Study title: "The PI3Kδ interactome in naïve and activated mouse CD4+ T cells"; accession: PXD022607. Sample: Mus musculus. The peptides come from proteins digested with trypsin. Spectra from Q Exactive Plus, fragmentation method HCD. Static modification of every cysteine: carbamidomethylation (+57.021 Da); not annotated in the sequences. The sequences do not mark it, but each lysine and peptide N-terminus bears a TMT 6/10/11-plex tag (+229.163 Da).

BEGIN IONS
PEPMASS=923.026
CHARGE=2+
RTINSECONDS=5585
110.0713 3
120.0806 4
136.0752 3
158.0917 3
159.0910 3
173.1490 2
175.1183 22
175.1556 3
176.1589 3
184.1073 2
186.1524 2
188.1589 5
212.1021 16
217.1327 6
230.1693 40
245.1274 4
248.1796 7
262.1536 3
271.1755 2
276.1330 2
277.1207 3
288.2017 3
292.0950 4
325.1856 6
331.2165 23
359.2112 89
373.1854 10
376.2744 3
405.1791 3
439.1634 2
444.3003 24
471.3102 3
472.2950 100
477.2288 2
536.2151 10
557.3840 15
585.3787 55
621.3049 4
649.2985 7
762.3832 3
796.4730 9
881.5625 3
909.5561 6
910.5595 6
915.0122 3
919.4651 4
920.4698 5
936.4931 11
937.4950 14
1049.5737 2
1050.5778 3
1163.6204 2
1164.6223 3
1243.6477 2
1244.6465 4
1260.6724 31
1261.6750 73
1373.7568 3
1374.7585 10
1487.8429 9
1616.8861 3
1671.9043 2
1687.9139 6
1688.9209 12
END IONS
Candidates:
* ELIPNIPFQM(+31.99)LLR | 0.85
Modified residues: dioxidation on M10; Intensity explained: 74%; Bond coverage: 8 of 12; Residues whose order the peaks leave open: P7-L11
Fragment ions: 120.0806 [immonium F] | 158.0917 [y1-NH3] | 175.1183 [y1] | 184.1073 [internal-PN-CO] | 212.1021 [internal-PN] | 217.1327 [internal-PF-CO] | 230.1693 [intact tag] | 245.1274 [internal-PF] | 271.1755 [y2-NH3] | 276.1330 [internal-FQ] | 277.1207 [internal-M(+31.99)L] | 288.2017 [y2] | 292.0950 [internal-QM(+31.99)] | 325.1856 [internal-IPN] | 331.2165 [a1] | 359.2112 [b1] | 373.1854 [internal-PFQ] | 405.1791 [internal-QM(+31.99)L] | 439.1634 [internal-FQM(+31.99)] | 444.3003 [a2] | 472.2950 [b2] | 536.2151 [internal-PFQM(+31.99)] | 557.3840 [a3] | 585.3787 [b3] | 649.2985 [internal-PFQM(+31.99)L] | 762.3832 [internal-PFQM(+31.99)LL] | 796.4730 [b5] | 881.5625 [a6] | 909.5561 [b6] | 910.5595 [b6 M+1] | 919.4651 [y7-NH3] | 936.4931 [y7] | 1049.5737 [y8] | 1050.5778 [y8 M+1] | 1163.6204 [y9] | 1164.6223 [y9 M+1] | 1243.6477 [y10-NH3] | 1260.6724 [y10] | 1373.7568 [y11]